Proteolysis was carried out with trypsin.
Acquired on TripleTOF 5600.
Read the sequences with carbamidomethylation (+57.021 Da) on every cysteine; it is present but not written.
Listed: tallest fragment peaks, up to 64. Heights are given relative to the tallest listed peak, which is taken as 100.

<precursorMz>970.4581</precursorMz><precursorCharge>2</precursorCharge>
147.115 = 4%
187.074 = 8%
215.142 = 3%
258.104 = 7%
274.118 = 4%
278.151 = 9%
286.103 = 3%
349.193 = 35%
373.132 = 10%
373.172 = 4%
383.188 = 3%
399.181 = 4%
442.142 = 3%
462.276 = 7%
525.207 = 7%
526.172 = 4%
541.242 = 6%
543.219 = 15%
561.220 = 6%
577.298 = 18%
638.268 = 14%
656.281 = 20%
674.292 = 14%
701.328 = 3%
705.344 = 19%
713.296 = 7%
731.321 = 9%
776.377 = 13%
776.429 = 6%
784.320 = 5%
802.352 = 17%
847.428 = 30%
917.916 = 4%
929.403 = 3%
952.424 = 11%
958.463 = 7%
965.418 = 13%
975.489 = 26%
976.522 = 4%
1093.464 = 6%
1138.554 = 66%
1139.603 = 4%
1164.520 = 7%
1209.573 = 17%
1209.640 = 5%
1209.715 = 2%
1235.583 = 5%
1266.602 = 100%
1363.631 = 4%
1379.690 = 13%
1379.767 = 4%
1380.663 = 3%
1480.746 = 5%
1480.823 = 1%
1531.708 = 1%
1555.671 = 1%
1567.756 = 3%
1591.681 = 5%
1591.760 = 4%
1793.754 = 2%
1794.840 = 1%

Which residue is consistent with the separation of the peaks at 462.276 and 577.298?
Taking the difference yields 115.022, in agreement with aspartate (D), residue mass 115.027.

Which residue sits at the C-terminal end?
K, lysine.

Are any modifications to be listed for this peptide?
Nope.

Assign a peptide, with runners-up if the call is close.
DAADSTLGAYQAAQDIAMK, 99%

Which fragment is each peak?
147.115 [y1+], 187.074 [b2+], 258.104 [b3+], 278.151 [y2+], 349.193 [y3+], 373.132 [b4+], 462.276 [y4+], 561.220 [b6+], 577.298 [y5+], 656.281 [b7-H2O+], 674.292 [b7+], 731.321 [b8+], 802.352 [b9+], 847.428 [y8+], 958.463 [y9-NH3+], 965.418 [b10+], 975.489 [y9+], 1093.464 [b11+], 1138.554 [y10+], 1164.520 [b12+], 1209.573 [y11+], 1266.602 [y12+], 1363.631 [b14+], 1379.690 [y13+], 1480.746 [y14+], 1567.756 [y15+]